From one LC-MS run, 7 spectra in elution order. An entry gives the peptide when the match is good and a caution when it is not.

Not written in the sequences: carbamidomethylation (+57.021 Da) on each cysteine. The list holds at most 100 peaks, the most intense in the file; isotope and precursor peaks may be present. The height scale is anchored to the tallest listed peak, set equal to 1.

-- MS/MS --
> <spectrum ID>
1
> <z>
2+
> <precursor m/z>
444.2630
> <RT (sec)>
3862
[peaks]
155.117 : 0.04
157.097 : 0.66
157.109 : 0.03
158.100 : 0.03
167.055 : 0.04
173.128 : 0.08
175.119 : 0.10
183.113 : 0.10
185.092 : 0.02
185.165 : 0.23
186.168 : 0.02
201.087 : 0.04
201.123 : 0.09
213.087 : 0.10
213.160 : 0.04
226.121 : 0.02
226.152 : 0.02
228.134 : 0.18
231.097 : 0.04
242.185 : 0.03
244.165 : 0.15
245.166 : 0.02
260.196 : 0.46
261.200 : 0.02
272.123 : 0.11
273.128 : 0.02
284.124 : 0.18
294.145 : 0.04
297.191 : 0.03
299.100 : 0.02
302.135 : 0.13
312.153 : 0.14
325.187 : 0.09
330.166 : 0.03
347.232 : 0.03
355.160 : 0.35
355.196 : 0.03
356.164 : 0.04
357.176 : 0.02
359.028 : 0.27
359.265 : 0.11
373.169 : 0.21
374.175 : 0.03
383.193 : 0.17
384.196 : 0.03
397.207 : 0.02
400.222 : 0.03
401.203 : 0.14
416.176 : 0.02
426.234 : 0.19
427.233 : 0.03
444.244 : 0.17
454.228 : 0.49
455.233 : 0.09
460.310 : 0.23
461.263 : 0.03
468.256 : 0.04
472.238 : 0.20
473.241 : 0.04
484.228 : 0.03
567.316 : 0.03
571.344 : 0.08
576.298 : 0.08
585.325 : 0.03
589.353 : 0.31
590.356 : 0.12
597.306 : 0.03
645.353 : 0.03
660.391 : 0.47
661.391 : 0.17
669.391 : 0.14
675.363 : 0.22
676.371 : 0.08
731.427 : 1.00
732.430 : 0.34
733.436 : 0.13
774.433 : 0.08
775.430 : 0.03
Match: no reliable match
Observed mass: 886.511 Da

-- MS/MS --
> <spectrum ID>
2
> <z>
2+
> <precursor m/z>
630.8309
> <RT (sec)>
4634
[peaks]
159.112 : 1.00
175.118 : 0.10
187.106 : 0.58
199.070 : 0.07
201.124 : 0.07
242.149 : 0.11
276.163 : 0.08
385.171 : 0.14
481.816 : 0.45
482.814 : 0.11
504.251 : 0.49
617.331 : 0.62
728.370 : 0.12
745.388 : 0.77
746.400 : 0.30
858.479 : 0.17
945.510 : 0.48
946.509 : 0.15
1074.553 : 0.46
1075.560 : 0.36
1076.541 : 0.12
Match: unassigned
Observed mass: 1259.647 Da

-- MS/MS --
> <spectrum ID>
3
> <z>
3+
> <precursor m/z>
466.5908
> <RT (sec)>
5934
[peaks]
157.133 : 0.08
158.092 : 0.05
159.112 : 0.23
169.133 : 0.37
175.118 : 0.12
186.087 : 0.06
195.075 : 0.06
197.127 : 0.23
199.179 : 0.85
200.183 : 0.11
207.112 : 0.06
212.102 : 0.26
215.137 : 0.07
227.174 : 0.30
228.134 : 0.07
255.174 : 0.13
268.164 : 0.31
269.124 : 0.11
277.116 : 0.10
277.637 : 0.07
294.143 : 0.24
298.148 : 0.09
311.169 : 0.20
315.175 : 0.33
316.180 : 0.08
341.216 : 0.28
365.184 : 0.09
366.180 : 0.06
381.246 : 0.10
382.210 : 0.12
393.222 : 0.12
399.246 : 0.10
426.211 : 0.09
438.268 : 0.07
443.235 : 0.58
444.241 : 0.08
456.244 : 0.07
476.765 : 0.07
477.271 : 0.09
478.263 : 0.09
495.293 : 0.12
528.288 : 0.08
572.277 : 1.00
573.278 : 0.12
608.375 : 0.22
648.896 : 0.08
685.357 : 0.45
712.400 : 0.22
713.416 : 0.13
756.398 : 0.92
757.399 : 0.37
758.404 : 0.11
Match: not identified
Observed mass: 1396.751 Da

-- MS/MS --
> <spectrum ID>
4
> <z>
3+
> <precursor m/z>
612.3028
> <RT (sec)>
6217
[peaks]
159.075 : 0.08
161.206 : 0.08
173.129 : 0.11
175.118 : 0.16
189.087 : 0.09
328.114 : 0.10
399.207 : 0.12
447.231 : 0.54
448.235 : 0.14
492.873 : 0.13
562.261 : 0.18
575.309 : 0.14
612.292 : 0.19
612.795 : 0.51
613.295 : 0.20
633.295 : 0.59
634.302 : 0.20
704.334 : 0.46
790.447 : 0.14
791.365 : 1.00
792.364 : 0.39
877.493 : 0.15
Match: unassigned
Observed mass: 1833.887 Da

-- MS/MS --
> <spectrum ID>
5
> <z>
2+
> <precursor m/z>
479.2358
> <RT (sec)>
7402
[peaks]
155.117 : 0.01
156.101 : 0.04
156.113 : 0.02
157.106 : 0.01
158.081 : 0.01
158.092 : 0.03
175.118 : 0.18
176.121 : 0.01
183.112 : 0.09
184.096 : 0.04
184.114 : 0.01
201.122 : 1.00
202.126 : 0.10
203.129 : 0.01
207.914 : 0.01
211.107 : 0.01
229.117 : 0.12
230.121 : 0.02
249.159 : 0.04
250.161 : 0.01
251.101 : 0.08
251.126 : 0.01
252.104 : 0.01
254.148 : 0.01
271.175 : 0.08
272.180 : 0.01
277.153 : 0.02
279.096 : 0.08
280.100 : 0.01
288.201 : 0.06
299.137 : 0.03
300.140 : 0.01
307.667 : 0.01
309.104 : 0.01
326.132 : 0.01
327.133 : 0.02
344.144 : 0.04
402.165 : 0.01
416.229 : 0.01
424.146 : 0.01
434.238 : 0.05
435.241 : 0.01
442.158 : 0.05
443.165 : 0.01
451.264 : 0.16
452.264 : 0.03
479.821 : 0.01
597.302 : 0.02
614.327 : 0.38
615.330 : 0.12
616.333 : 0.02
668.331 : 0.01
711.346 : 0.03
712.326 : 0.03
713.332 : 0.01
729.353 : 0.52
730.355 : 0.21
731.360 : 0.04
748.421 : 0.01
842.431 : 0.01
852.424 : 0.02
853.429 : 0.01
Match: DLDYYLR
Assignment confidence: strong
Elemental formula: C44H64N10O14 | Observed mass: 956.457 Da
Marked peaks: 201.12 a2, 729.35 y5, 614.33 y4, 730.36 y5+i, 175.12 y1, 451.26 y3, 615.33 y4+i, 229.12 b2, 202.13 a2+i, 271.18 y2-NH3, 251.10 int. DY-CO, 279.10 int. DY, 288.20 y2, 442.16 int. DYY, 434.24 y3-NH3, 731.36 y5+2i, 344.14 b3, 249.16 int. YL-CO, 712.33 y5-NH3, 711.35 y5-H2O, 299.14 int. YY-CO, 452.26 y3+i, 158.09 y1-NH3, 327.13 int. YY, 616.33 y4+2i, 277.15 int. YL, 597.30 y4-NH3, 230.12 b2+i, 435.24 y3-NH3+i, 443.17 int. DYY+i, 713.33 y5-NH3+i, 176.12 y1+i, 842.43 y6, 272.18 y2-NH3+i, 211.11 b2-H2O, 280.10 int. DY+i, 300.14 int. YY-CO+i, 326.13 b3-H2O, 203.13 a2+2i, 252.10 int. DY-CO+i, 250.16 int. YL-CO+i, 307.67 y4²⁺

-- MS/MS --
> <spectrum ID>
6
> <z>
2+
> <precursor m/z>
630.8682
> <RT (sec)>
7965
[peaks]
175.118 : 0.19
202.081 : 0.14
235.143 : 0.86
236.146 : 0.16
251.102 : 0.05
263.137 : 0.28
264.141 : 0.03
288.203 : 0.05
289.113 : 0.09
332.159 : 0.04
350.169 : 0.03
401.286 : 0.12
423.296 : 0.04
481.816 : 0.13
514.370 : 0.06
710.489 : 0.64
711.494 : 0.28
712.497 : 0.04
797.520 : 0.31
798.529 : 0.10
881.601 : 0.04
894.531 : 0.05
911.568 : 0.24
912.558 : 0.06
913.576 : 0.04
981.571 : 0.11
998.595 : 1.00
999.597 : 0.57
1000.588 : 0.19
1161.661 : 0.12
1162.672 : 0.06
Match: not identified
Observed mass: 1259.722 Da

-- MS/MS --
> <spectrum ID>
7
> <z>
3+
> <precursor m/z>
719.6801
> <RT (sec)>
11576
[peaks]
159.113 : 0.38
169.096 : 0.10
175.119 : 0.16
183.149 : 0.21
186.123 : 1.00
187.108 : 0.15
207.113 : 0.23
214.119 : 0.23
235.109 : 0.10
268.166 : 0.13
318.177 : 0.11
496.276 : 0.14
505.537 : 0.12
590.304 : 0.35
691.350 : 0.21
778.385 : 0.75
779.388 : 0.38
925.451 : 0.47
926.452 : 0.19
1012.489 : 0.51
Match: unassigned
Observed mass: 2156.018 Da

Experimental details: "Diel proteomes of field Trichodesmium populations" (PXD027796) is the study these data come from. Conditions of this sample: organism: Trichodesmium; material: colonies of mixed morphology; setting: open ocean surface, subtropical Atlantic; extract: SDS protein extract, tryptic digest. Enzymatic digestion was performed using trypsin. MS instrument: Q Exactive HF.